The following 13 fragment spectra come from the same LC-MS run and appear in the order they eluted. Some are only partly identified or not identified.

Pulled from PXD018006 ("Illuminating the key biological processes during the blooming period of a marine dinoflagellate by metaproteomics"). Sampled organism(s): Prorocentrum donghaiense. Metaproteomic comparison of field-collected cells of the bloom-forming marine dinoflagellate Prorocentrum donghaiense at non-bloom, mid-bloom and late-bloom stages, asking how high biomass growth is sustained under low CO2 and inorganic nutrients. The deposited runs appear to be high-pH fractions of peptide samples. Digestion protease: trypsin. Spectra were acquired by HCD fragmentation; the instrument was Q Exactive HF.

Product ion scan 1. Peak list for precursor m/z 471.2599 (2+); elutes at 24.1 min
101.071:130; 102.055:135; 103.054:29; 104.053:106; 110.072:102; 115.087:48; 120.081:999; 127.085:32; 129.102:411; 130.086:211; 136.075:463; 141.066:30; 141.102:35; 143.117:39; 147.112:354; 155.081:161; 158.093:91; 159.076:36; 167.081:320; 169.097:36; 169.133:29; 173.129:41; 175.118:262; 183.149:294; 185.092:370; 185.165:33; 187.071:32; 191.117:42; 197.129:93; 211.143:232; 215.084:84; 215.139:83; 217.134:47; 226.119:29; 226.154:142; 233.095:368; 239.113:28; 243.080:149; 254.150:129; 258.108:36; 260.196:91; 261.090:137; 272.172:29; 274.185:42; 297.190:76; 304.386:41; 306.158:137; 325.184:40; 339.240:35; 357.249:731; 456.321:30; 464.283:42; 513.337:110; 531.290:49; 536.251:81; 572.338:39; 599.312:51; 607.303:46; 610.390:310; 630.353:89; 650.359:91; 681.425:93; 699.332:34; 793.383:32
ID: EMAPGVPLK - confident
Mods: none
Chemical formula: C42H72N10O12S
Mass error: +0.1 ppm
Explained intensity: 40%
Bonds covered: 7 of 8
From protein: Tudor-knot domain-containing protein (PCOR1329_LOCUS38817, A0ABN9TGN2)
Peaks accounted for: 102.055 [a1]; 104.053 [imm(M)]; 129.102 [y1-H2O]; 130.086 [y1-NH3]; 147.112 [y1]; 226.119 [internal-APG]; 233.095 [a2]; 243.080 [b2-H2O]; 254.150 [internal-PGV]; 260.196 [y2]; 261.090 [b2]; 325.184 [internal-APGV]; 339.240 [y3-H2O]; 357.249 [y3]; 456.321 [y4]; 464.283 [internal-PGVPL]; 513.337 [y5]; 610.390 [y6]; 681.425 [y7]

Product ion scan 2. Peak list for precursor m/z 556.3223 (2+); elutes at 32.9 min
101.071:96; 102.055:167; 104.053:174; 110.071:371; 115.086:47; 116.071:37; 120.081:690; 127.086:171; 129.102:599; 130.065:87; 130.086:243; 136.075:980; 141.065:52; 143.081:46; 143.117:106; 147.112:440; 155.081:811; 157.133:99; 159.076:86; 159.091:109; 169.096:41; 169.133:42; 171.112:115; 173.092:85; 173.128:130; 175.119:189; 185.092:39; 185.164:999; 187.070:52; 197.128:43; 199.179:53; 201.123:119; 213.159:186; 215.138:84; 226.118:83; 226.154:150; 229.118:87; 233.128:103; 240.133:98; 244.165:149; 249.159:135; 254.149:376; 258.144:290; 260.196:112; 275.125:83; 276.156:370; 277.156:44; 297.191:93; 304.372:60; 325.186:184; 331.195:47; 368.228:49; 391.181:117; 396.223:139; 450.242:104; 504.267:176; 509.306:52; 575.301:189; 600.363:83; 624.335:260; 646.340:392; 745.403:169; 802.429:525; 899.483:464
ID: no reliable match

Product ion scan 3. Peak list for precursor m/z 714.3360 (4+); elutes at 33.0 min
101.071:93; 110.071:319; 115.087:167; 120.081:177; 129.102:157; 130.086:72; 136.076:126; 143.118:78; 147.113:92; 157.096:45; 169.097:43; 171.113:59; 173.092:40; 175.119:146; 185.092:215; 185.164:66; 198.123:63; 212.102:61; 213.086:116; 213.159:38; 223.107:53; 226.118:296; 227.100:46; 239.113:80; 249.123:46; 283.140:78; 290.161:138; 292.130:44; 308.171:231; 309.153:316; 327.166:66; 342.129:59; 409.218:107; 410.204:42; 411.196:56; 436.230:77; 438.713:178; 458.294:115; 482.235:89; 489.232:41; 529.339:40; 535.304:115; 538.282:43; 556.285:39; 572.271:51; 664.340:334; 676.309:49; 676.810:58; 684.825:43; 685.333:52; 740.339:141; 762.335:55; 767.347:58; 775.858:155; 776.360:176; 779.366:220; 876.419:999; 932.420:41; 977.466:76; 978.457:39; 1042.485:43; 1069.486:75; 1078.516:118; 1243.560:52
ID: unassigned

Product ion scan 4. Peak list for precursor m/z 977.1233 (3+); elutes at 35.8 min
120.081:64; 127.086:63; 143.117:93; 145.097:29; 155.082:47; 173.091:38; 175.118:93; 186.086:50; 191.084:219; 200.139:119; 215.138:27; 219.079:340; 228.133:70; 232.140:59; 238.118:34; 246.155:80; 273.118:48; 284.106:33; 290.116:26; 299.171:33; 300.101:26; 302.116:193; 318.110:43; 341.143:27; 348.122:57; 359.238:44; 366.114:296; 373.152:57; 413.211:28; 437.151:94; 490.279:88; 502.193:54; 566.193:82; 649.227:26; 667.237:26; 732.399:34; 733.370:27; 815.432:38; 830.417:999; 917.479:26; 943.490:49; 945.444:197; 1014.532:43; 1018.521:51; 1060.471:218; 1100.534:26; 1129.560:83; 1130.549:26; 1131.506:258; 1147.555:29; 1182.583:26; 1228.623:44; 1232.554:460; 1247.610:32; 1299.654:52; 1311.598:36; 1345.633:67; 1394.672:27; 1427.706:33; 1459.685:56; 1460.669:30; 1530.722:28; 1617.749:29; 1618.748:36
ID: M[Oxidation]AMTETGQGKLFSANITADDPNEMIAR with an M+1 precursor - fairly confident or MAM[Oxidation]TETGQGKLFSANITADDPNEMIAR with an M+1 precursor - doubtful
Mods: oxidation on M1
Chemical formula: C121H198N34O44S3
Explained intensity: 67%
Bonds covered: 15 of 26
From protein: ribulose-bisphosphate carboxylase (rbcL, U3NH41)
Peaks accounted for (top candidate): 120.081 [imm(F)]; 145.097 [internal-TA-CO]; 155.082 [b2-CH4SO]; 173.091 [internal-TA]; 175.118 [y1]; 186.086 [internal-GQ]; 191.084 [a2]; 200.139 [internal-NI-CO]; 215.138 [internal-IT]; 219.079 [b2]; 228.133 [internal-NI]; 246.155 [y2]; 273.118 [internal-SAN]; 299.171 [internal-ANI]; 341.143 [internal-PNE]; 359.238 [y3]; 490.279 [y4]; 733.370 [y6]; 830.417 [y7]; 945.444 [y8]; 1060.471 [y9]; 1100.534 [b11-CH4SO]; 1131.506 [y10]; 1232.554 [y11]; 1247.610 [b12-CH4SO]; 1311.598 [b12]; 1345.633 [y12]; 1459.685 [y13]; 1530.722 [y14]; 1617.749 [y15]; 1618.748 [y15 M+1]

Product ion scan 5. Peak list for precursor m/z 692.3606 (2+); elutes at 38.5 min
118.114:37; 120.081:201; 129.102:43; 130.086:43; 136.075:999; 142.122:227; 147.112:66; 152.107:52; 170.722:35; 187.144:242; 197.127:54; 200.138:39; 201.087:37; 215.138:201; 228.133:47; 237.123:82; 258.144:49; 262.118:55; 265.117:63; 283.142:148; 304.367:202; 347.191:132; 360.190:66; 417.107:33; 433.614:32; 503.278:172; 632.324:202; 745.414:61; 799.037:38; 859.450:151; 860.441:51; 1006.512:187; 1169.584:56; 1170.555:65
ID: LTYFNIE[Methyl]AAAEK - tentative
Peaks accounted for: 120.081 [imm(F)]; 129.102 [y1-H2O]; 130.086 [y1-NH3]; 136.075 [imm(Y)]; 147.112 [y1]; 187.144 [a2]; 197.127 [b2-H2O]; 200.138 [internal-NI-CO]; 201.087 [internal-AE]; 215.138 [b2]; 228.133 [internal-NI]; 237.123 [internal-TY-CO]; 258.144 [y2-H2O]; 262.118 [internal-FN]; 265.117 [internal-TY]; 347.191 [y3]; 360.190 [b3-H2O]; 632.324 [y6]; 745.414 [y7]; 859.450 [y8]; 1006.512 [y9]; 1169.584 [y10]

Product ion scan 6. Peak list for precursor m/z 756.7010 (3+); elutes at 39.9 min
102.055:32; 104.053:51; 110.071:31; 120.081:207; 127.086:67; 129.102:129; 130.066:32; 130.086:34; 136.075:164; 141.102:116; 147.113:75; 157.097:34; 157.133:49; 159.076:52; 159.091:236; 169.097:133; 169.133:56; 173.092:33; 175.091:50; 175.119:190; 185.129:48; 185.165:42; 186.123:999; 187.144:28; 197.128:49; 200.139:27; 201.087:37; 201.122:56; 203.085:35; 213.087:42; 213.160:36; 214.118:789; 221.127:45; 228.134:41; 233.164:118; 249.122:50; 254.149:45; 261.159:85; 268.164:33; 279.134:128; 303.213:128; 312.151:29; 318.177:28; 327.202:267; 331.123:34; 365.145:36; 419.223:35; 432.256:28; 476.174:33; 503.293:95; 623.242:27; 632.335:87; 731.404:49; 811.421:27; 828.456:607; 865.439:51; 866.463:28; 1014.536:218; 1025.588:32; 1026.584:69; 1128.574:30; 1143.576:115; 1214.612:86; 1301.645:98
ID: NVIFTGN[Deamidated]GYSAEWPVEAEKR - fairly confident
Mods: deamidation on N7
Chemical formula: C102H150N26O33
Mass error: -2.1 ppm
Explained intensity: 75%
Bonds covered: 13 of 19
Peaks accounted for: 102.055 [imm(E)]; 120.081 [imm(F)]; 136.075 [imm(Y)]; 159.076 [internal-TG]; 159.091 [imm(W)]; 169.133 [internal-PV-CO]; 173.092 [internal-AE-CO]; 175.119 [y1]; 185.165 [internal-VI-CO]; 186.123 [a2]; 197.128 [internal-PV]; 201.087 [internal-AE]; 213.160 [internal-VI]; 214.118 [b2]; 221.127 [internal-FT-CO]; 233.164 [internal-IF-CO]; 249.122 [internal-FT]; 261.159 [internal-IF]; 303.213 [y2]; 327.202 [b3]; 331.123 [internal-TGN[Deamidated]G]; 432.256 [y3]; 503.293 [y4]; 632.335 [b6]; 731.404 [y6]; 828.456 [y7]; 1014.536 [y8]; 1143.576 [y9]; 1214.612 [y10]; 1301.645 [y11]

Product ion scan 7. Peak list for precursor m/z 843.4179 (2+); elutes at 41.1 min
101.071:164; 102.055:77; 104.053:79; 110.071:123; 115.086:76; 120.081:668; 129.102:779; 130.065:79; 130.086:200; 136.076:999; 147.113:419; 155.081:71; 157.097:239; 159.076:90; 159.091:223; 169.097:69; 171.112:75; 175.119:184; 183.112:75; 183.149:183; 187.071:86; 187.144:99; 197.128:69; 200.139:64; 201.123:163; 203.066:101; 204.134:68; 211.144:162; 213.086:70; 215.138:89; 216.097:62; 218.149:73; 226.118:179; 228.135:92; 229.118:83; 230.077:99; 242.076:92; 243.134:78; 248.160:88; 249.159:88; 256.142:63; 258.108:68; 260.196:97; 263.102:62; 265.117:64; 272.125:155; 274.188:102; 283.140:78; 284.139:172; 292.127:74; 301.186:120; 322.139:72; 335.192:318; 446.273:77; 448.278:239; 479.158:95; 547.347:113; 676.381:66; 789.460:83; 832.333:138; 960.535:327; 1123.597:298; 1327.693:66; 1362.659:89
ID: no confident match

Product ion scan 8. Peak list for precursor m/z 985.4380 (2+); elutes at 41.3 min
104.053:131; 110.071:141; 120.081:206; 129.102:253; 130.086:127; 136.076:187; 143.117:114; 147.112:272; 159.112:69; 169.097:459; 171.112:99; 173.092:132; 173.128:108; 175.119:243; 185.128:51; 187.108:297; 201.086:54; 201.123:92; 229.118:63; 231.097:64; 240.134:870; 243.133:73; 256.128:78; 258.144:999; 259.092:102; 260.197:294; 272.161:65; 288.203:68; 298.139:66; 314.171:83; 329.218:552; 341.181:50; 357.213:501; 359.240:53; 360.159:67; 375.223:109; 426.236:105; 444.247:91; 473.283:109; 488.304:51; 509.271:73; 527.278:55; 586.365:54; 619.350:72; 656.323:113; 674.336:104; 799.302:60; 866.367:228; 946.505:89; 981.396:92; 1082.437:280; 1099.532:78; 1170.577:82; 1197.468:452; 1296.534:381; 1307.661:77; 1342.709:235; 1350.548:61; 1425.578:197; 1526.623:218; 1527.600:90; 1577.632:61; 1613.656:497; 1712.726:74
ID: EEMNSAHAYSMVMLDLK with an M+1 precursor - leaning or EEMN[Deamidated]SAHAYSMVMLDLK - doubtful
From protein: Uncharacterized protein (PCOR1329_LOCUS36823, A0ABN9T960)
Peaks accounted for (top candidate): 104.053 [imm(M)]; 110.071 [imm(H)]; 129.102 [y1-H2O]; 130.086 [y1-NH3]; 136.076 [imm(Y)]; 147.112 [y1]; 231.097 [a2]; 259.092 [b2]; 260.197 [y2]; 357.213 [y3-H2O]; 360.159 [internal-MLD]; 375.223 [y3]; 488.304 [y4]; 619.350 [y5]; 799.302 [b7]; 1099.532 [y9]; 1170.577 [y10]; 1307.661 [y11]; 1350.548 [b12]; 1577.632 [b14-NH3]

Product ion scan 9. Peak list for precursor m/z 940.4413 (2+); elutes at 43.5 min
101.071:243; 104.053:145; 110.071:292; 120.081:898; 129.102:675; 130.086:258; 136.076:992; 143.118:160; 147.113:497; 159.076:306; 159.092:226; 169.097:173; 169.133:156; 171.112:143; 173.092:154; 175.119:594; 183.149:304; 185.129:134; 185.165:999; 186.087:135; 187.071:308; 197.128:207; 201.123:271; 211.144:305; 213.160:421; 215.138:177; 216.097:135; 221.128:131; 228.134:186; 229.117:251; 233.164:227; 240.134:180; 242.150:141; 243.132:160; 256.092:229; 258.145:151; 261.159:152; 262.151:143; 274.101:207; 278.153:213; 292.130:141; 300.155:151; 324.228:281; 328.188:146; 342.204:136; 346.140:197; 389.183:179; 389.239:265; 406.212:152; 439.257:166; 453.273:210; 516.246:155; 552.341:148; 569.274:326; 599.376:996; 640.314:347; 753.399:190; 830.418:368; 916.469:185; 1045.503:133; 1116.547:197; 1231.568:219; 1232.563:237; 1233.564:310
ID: LVN[Deamidated]ASYDAEYLAYQMK - confident
Mods: deamidation on N3
Chemical formula: C85H126N18O28S
Mass error: -1.6 ppm
Explained intensity: 43%
Bonds covered: 12 of 15
Peaks accounted for: 101.071 [imm(Q)]; 104.053 [imm(M)]; 129.102 [y1-H2O]; 130.086 [y1-NH3]; 136.076 [imm(Y)]; 147.113 [y1]; 185.165 [a2]; 213.160 [b2]; 256.092 [internal-N[Deamidated]AS-H2O]; 274.101 [internal-N[Deamidated]AS]; 278.153 [y2]; 328.188 [b3]; 389.183 [y3-NH3]; 406.212 [y3]; 569.274 [y4]; 640.314 [y5]; 753.399 [y6]; 916.469 [y7]; 1045.503 [y8]; 1116.547 [y9]; 1231.568 [y10]; 1232.563 [y10 M+1]; 1233.564 [y10 M+2]

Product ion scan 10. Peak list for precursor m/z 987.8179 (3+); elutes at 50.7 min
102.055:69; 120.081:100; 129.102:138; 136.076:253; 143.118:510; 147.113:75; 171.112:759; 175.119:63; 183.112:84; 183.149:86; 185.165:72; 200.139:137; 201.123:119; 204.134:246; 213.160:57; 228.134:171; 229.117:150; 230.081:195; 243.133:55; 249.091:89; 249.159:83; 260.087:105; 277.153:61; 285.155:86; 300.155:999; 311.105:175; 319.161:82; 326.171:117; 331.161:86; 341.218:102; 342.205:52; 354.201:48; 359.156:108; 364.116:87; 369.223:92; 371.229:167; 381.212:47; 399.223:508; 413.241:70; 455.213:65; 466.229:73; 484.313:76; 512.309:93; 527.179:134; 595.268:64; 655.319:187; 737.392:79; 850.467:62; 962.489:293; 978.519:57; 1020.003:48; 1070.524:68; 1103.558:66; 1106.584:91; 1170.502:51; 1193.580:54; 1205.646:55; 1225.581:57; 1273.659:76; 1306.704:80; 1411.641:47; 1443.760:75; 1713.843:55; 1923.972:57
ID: GLEVLYM[Oxidation]TDPIDEYTVQQLK[Methyl]EFDGK - leaning or GLEVLYM[Oxidation]TDPIDEYTVQQLKE[Methyl]FDGK - doubtful
Peaks accounted for (top candidate): 102.055 [imm(E)]; 120.081 [imm(F)]; 129.102 [y1-H2O]; 136.076 [imm(Y)]; 143.118 [a2]; 147.113 [y1]; 171.112 [b2]; 183.112 [internal-TV-H2O]; 185.165 [internal-VL-CO]; 200.139 [internal-VQ-CO]; 201.123 [internal-TV]; 204.134 [y2]; 213.160 [internal-VL]; 228.134 [internal-VQ]; 229.117 [internal-EV]; 243.133 [internal-LE]; 249.091 [internal-M[Oxidation]T]; 249.159 [internal-LY-CO]; 277.153 [internal-LY]; 300.155 [b3]; 311.105 [internal-YM[Oxidation]]; 319.161 [y3]; 326.171 [internal-DPI]; 342.205 [internal-LEV]; 364.116 [internal-M[Oxidation]TD]; 371.229 [a4]; 381.212 [b4-H2O]; 399.223 [b4]; 455.213 [internal-PIDE]; 466.229 [y4]; 484.313 [a5]; 512.309 [b5]; 527.179 [internal-YM[Oxidation]TD]; 595.268 [y5]; 850.467 [y7]; 962.489 [y16 2+]; 978.519 [y8]; 1020.003 [y17 2+]; 1070.524 [y18 2+]; 1106.584 [y9]; 1193.580 [y20-CH4SO 2+]; 1205.646 [y10]; 1225.581 [y20 2+]; 1306.704 [y11]; 1713.843 [y14]; 1923.972 [y16]

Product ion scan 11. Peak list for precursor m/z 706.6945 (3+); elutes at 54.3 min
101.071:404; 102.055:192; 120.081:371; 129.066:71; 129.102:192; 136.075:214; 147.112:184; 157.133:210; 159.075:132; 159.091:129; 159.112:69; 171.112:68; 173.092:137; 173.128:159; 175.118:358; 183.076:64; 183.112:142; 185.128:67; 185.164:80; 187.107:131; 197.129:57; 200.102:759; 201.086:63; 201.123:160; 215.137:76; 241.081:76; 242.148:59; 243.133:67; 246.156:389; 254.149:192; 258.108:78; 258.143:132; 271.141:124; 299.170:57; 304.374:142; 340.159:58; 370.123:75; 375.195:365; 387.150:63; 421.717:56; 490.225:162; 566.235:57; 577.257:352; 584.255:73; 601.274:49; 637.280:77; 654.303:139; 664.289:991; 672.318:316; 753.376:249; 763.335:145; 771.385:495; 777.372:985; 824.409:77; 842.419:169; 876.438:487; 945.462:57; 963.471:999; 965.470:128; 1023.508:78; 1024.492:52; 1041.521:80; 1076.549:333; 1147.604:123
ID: QEELTAVAQAISVLSSDEAR with an M+1 precursor - confident
Mods: none
Chemical formula: C88H149N25O35
Explained intensity: 82%
Bonds covered: 17 of 19
From protein: Uncharacterized protein (PCOR1329_LOCUS20420, A0ABN9RIZ0)
Peaks accounted for: 101.071 [a1]; 102.055 [imm(E)]; 157.133 [internal-AI-CO]; 159.112 [internal-SV-CO]; 171.112 [internal-AV]; 173.092 [internal-TA]; 173.128 [internal-IS-CO]; 175.118 [y1]; 183.076 [internal-EA-H2O]; 183.112 [internal-IS-H2O]; 185.128 [internal-AI]; 187.107 [internal-SV]; 197.129 [internal-LT-H2O]; 200.102 [internal-AQ]; 201.086 [internal-EA]; 201.123 [internal-IS]; 215.137 [internal-LT]; 241.081 [b2-NH3]; 242.148 [internal-AVA]; 243.133 [internal-EL]; 246.156 [y2]; 258.108 [b2]; 271.141 [internal-AQA]; 299.170 [internal-VAQ]; 370.123 [b3-NH3]; 375.195 [y3]; 387.150 [b3]; 490.225 [y4]; 577.257 [y5]; 584.255 [b5-NH3]; 601.274 [b5]; 654.303 [b6-H2O]; 664.289 [y6]; 672.318 [b6]; 753.376 [b7-H2O]; 771.385 [b7]; 777.372 [y7]; 824.409 [b8-H2O]; 842.419 [b8]; 876.438 [y8]; 945.462 [y9-H2O]; 963.471 [y9]; 1023.508 [b10-H2O]; 1024.492 [b10-NH3]; 1041.521 [b10]; 1076.549 [y10]; 1147.604 [y11]

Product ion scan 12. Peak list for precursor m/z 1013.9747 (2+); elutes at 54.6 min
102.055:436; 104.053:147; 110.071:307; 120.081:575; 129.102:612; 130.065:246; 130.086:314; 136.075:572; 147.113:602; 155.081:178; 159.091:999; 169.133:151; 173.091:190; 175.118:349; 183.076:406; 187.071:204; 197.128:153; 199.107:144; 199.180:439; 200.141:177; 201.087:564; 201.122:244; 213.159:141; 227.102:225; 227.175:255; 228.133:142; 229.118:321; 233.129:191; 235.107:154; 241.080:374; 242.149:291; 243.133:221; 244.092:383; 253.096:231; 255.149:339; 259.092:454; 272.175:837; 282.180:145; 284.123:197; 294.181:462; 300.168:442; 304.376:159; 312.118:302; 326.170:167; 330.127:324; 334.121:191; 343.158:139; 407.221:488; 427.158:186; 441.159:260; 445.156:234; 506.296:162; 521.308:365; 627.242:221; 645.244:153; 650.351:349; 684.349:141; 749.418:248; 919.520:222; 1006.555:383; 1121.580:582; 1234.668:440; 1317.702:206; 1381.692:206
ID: EAEEWM[Oxidation]IDSGLVENLFK with an M+1 precursor - confident
Mods: oxidation on M6
Chemical formula: C90H136N20O31S
Explained intensity: 59%
Bonds covered: 12 of 16
From protein: 50S ribosomal protein L17 (PCOR1329_LOCUS36872, A0ABN9T9C5)
Peaks accounted for: 102.055 [a1]; 104.053 [imm(M)]; 120.081 [imm(F)]; 129.102 [y1-H2O]; 130.086 [y1-NH3]; 147.113 [y1]; 159.091 [imm(W)]; 173.091 [a2]; 183.076 [b2-H2O]; 201.087 [b2]; 201.122 [internal-ID-CO]; 213.159 [internal-LV]; 228.133 [internal-NL]; 229.118 [internal-ID]; 241.080 [internal-EE-H2O]; 244.092 [internal-EN]; 259.092 [internal-EE]; 294.181 [y2]; 312.118 [b3-H2O]; 330.127 [b3]; 334.121 [internal-WM[Oxidation]]; 441.159 [b4-H2O]; 521.308 [y4]; 627.242 [b5-H2O]; 645.244 [b5]; 650.351 [y5]; 749.418 [y6]; 919.520 [y8]; 1006.555 [y9]; 1121.580 [y10]; 1234.668 [y11]; 1317.702 [y12-CH4SO]; 1381.692 [y12]

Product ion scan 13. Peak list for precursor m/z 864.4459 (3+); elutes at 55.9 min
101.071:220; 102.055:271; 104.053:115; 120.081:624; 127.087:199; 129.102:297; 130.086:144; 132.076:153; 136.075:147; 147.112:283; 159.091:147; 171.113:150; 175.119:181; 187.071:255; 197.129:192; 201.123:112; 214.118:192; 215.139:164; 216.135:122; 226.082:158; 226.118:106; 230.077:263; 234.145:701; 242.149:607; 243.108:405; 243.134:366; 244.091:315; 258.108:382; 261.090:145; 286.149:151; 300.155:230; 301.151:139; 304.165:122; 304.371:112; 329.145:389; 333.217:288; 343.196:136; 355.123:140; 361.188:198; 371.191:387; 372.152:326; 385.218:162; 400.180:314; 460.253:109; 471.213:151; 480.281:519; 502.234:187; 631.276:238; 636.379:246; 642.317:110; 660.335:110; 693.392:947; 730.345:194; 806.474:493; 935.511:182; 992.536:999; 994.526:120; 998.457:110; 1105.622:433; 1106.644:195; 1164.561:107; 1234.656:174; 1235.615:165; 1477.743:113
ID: GAIEM[Oxidation]E[Methyl]VNK[Methyl]VNQELGEIGGVFVSK - tentative or GAIEM[Oxidation]E[Methyl]VNKVNQE[Methyl]LGEIGGVFVSK - doubtful or GAIE[Methyl]M[Oxidation]E[Methyl]VNKVNQELGEIGGVFVSK - doubtful or GAIEM[Oxidation]EVNK[Methyl]VNQE[Methyl]LGEIGGVFVSK - doubtful
Peaks accounted for (top candidate): 101.071 [a2]; 102.055 [imm(E)]; 104.053 [imm(M)]; 120.081 [imm(F)]; 129.102 [y1-H2O]; 130.086 [y1-NH3]; 147.112 [y1]; 171.113 [internal-LG]; 187.071 [internal-GE]; 214.118 [internal-VN]; 215.139 [internal-IE-CO]; 216.135 [y2-H2O]; 234.145 [y2]; 242.149 [b3]; 243.108 [internal-NQ]; 243.134 [internal-IE]; 258.108 [internal-QE]; 300.155 [internal-ELG]; 304.165 [internal-GVF]; 343.196 [a4]; 361.188 [internal-GGVF]; 371.191 [b4]; 372.152 [internal-NQE]; 480.281 [y4]; 693.392 [y7]; 806.474 [y8]; 935.511 [y9]; 992.536 [y10]; 1105.622 [y11]; 1234.656 [y12]